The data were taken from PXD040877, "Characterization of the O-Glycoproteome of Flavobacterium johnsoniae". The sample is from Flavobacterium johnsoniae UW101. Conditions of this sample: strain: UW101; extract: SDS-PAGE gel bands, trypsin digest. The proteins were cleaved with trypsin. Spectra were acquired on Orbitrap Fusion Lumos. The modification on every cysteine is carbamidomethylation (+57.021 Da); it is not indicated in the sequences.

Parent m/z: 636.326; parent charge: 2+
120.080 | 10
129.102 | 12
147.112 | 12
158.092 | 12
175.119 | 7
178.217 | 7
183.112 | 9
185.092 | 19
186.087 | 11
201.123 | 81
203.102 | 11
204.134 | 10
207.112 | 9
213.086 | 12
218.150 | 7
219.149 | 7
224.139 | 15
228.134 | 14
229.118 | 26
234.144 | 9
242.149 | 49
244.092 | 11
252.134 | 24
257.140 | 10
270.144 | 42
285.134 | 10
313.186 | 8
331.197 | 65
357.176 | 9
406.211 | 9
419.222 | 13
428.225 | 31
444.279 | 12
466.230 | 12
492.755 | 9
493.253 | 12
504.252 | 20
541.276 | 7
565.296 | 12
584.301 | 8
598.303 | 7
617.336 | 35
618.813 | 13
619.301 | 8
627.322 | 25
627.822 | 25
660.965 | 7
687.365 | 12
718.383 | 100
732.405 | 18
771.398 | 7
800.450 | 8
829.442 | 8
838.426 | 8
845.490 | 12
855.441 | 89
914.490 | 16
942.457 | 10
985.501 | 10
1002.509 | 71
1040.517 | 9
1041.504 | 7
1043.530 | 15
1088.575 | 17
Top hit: DLENLNELPSK
Confidence: 0.99
Modifications: none | Calculated monoisotopic mass: 1270.6405 Da | Share of listed intensity explained: 28% | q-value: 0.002 | Source protein: Candidate esterase Carbohydrate esterase family 4 (Fjoh_2522, A5FGW5) | Location: 48-58 | Species: Flavobacterium johnsoniae | Observed mass: 1270.637 Da | Order not shown by the fragments: D1-L2, N6-E7
Ions assigned:
y(1): 147.112
y(2): 234.144
y(3): 331.197
y(4): 444.279
y(6): 687.365
y(7): 800.450
y(8): 914.490
y(9): 1043.530
b(2): 229.118
y(1)-H2O: 129.102
y(3)-H2O: 313.186
a(2): 201.123
precursor-H2O++: 627.322
internal LEN: 357.176
precursor-H2O++ M+1: 627.822